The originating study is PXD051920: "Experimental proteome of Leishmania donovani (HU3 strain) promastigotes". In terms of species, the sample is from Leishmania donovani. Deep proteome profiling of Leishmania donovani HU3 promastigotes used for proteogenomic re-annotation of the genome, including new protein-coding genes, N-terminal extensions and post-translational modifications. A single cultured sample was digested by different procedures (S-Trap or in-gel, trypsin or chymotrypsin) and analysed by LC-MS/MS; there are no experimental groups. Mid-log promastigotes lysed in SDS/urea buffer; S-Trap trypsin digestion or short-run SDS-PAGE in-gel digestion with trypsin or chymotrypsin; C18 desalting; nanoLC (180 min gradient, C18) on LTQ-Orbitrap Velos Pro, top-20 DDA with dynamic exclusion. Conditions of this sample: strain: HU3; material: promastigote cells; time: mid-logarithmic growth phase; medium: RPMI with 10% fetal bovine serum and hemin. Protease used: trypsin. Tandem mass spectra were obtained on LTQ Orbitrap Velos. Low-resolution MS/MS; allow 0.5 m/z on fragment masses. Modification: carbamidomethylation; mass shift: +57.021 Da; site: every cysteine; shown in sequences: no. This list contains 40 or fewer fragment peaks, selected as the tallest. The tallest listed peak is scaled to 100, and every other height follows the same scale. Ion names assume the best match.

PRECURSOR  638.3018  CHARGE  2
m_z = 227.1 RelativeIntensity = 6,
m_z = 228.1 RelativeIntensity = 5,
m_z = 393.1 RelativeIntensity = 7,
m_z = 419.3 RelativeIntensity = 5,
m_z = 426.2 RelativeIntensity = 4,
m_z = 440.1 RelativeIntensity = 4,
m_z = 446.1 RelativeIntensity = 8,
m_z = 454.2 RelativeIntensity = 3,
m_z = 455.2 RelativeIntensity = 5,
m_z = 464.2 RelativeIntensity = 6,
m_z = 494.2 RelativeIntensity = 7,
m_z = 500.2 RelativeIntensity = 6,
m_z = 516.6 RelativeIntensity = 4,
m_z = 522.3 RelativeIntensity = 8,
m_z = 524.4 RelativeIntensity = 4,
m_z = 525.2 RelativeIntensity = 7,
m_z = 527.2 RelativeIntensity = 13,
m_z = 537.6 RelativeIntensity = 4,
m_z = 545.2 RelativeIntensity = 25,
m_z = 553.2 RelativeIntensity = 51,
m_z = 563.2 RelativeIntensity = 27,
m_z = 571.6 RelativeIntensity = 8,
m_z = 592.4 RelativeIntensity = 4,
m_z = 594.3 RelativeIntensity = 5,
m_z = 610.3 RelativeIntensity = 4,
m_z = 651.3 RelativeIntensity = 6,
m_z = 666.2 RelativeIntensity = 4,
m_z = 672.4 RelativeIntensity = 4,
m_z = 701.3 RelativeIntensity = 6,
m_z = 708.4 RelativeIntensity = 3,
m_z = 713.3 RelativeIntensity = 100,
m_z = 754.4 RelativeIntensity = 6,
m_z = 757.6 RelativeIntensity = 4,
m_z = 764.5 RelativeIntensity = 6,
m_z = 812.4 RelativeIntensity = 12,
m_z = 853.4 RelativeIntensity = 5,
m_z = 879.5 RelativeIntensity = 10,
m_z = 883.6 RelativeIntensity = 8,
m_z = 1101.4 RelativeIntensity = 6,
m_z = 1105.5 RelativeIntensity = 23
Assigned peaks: 393.1 [y3 +SMR], 522.3 [y4 +E], 651.3 [y5 +E], 764.5 [y6 +I], 879.5 [y7 +D], 1105.5 [y9 +PE], 553.2 [y9^2], 754.4 [b7], 883.6 [b8 +E], 1101.4 [b10 +SM], 494.2 [b5-H2O]
Matches: {"VAPEDIEESMR": "high"}
Modifications: none
Mass error: +6.1 ppm
Order not shown by the fragments: V1-A2, P3-E4, S9-M10